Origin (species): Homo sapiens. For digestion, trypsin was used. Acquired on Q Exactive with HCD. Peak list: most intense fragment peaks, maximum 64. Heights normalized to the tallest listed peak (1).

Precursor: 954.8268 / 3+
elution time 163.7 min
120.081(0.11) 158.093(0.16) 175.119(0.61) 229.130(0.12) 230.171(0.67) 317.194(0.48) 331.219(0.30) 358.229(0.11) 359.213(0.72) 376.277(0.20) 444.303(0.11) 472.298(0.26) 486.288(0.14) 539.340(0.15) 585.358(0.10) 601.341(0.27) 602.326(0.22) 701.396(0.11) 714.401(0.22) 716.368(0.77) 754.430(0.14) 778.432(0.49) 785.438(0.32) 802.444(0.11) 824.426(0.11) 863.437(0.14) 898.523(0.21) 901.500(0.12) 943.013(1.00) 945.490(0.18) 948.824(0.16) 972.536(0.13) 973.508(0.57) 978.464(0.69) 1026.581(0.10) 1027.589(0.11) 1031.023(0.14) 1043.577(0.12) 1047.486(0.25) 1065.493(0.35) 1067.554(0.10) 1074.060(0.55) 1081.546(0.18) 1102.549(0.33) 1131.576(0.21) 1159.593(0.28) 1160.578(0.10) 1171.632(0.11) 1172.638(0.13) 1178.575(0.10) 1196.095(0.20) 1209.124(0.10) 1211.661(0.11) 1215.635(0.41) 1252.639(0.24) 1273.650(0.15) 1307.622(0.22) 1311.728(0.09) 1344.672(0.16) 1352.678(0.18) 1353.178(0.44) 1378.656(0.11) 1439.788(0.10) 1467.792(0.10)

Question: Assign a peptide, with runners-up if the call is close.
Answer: [TMT6plex]-EIEDFDSLEALRLEGNTVGVEAAR, 0.99

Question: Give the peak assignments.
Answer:
120.081 immonium F
158.093 y(1)-NH3
175.119 y(1)
229.130 y(2)-NH3
230.171 intact tag
317.194 y(3)
331.219 a(1)
359.213 b(1)
444.303 a(2)
472.298 b(2)
601.341 b(3)
602.326 y(6)
701.396 y(7)
716.368 b(4)
778.432 y(15)++
802.444 y(8)
824.426 b(12)++
863.437 b(5)
943.013 y(18)++
945.490 b(14)++
948.824 precursor-H2O+++
973.508 y(10)
978.464 b(6)
1031.023 b(16)++
1047.486 b(7)-H2O
1065.493 b(7)
1074.060 y(20)++
1081.546 b(17)++
1102.549 y(11)
1131.576 y(21)++
1159.593 b(19)++
1160.578 b(8)-H2O
1178.575 b(8)
1196.095 y(22)++
1209.124 b(20)++
1215.635 y(12)
1252.639 y(23)++
1273.650 b(21)++
1307.622 b(9)
1378.656 b(10)
1467.792 y(14)-NH3
Likely interfering peptide: [TMT6plex]-QQVEALQGQVQHLQAAFSQYK[TMT6plex] [z=3] - y(1) 376.277, b(2) 486.288, y(2) 539.340, b(3) 585.358, b(4) 714.401, y(4) 754.430, b(5) 785.438, b(6) 898.523, y(5) 901.500, y(6) 972.536, b(7) 1026.581, y(7) 1043.577, y(8) 1171.632, b(9) 1211.661